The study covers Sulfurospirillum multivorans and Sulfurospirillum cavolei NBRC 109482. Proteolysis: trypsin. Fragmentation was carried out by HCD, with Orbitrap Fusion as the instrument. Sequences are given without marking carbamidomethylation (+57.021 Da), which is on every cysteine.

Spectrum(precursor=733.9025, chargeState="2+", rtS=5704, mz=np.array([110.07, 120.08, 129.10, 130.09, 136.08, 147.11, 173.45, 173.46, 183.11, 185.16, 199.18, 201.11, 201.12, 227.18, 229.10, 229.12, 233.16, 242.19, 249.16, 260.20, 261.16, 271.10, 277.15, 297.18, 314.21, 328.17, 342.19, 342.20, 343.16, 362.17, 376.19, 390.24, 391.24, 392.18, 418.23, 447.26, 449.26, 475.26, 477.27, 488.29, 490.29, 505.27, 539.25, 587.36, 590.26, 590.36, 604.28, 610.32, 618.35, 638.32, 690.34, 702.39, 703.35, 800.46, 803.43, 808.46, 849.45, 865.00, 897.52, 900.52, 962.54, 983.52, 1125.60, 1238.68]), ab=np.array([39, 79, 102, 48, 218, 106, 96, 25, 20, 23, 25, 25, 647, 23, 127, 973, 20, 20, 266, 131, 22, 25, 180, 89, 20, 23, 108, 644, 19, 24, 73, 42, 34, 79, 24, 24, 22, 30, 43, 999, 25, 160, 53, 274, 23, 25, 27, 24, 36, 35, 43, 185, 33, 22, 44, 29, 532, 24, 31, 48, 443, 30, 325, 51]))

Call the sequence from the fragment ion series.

The uncharged mass of the precursor at m/z 733.9025 (2+) is 1465.790 Da.

The y series goes from the C-terminus, and its starting value is water plus a proton (19.018):
y1 147.11: +128.09 = K
y2 260.20: +113.09 = L/I
y3 391.24: +131.04 = M
y4 488.29: +97.05 = P
y5 587.36: +99.07 = V
y6 702.39: +115.03 = D
y7 849.45: +147.06 = F
y8 962.54: +113.09 = L/I
y9 1125.60: +163.06 = Y
y10 1238.68: +113.08 = L/I
Subtracting the last y ion from MH+: 228.12 = a gap that could be D + L/I, or E + V

The b-ion series, read from the N-terminus, with a start of 1.007 (one proton):
b2 229.12: +228.11 = a gap that could be D + L/I, or E + V, or M + P
b3 342.20: +113.08 = L/I
b4 505.27: +163.07 = Y
b5 618.35: +113.08 = L/I

Combined: [gap 228.11]LYLFDVPMLK. These steps give only the mass of each gap. I and L are not distinguished.

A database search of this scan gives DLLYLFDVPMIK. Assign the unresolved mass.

DL accounts for the 228.11 gap (calc. 228.111).
Its calculated mass is 1465.789 Da, and the precursor gives 1465.790.

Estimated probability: 0.99
What each peak is: 120.08: imm(F), 129.10: y1-H2O, 130.09: y1-NH3, 136.08: imm(Y), 147.11: y1, 199.18: internal-LL-CO, 201.11: internal-PM-CO, 201.12: a2, 227.18: internal-LL, 229.10: internal-PM, 229.12: b2, 233.16: internal-LF-CO, 242.19: y2-H2O, 249.16: internal-LY-CO, 260.20: y2, 261.16: internal-LF, 277.15: internal-LY, 314.21: a3, 328.17: internal-VPM, 342.19: internal-PMI, 342.20: b3, 362.17: internal-FDV, 376.19: internal-LFD, 390.24: internal-LLY, 391.24: y3, 475.26: internal-LFDV, 477.27: a4, 488.29: y4, 505.27: b4, 539.25: internal-YLFD, 587.36: y5, 590.36: a5, 618.35: b5, 702.39: y6, 849.45: y7, 962.54: y8, 1125.60: y9, 1238.68: y10